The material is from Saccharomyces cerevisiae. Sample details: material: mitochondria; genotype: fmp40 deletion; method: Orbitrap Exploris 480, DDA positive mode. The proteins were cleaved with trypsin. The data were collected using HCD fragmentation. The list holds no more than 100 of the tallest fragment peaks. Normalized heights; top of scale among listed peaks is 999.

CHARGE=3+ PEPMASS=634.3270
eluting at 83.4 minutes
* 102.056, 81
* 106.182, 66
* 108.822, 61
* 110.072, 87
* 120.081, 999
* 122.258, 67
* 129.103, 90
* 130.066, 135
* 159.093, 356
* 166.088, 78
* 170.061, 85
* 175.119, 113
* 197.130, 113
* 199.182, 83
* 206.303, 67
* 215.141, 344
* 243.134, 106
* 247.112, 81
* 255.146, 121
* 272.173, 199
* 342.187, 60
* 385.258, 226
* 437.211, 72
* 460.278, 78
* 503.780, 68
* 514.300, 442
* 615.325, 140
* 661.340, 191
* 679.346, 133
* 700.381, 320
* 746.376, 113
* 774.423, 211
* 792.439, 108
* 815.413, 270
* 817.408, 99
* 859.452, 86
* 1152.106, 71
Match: EILGHEIFFDWELPR [almost certain, 99%]
Formula: C91H129N21O24; Monoisotopic mass: 1899.9519 Da; Bonds covered: 8 of 14; Source protein: Isocitrate lyase (ICL1, P28240); Protein positions: 363-377; Protein's organism: Saccharomyces cerevisiae; Order not shown by the fragments: E1-I2, L3-E6, I7-F9
Marked peaks:
102.056,a(1)
110.072,imm. H
120.081,imm. F
159.093,imm. W
175.119,y(1)
215.141,a(2)
243.134,b(2)
255.146,y(2)-NH3
272.173,y(2)
385.258,y(3)
514.300,y(4)
661.340,b(6)-H2O
679.346,b(6)
700.381,y(5)
774.423,b(7)-H2O
815.413,y(6)